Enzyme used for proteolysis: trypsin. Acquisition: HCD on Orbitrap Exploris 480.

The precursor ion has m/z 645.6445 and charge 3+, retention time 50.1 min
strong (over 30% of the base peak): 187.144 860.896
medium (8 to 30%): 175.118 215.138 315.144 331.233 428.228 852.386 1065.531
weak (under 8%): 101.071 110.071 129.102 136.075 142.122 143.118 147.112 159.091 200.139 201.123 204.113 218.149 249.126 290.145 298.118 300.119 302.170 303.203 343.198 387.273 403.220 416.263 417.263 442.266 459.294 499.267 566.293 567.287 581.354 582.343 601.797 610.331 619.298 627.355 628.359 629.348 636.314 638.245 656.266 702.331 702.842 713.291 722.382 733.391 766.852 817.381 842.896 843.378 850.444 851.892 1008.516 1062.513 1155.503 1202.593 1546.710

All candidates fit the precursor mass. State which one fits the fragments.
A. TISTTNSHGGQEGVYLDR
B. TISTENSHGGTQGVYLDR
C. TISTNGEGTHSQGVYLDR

The answer is B, TISTENSHGGTQGVYLDR. b and y ions that find a matching peak: 10 for A, 16 for B and 11 for C.

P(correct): 99%
Matched peaks:
a2: 187.144
y16 2+: 860.896
b2: 215.138
y10: 1065.531
y1: 175.118
b8-H2O: 852.386
y4: 566.293
imm(Q): 101.071
y6: 722.382
y16-H2O 2+: 851.892
y9: 1008.516
y15 2+: 817.381
y11 2+: 601.797
imm(H): 110.071
y13 2+: 702.331
y11: 1202.593
b15 2+: 766.852
y12-H2O 2+: 636.314
b4: 403.220
y7: 850.444
imm(Y): 136.075
b3: 302.170
int IS: 201.123
y2: 290.145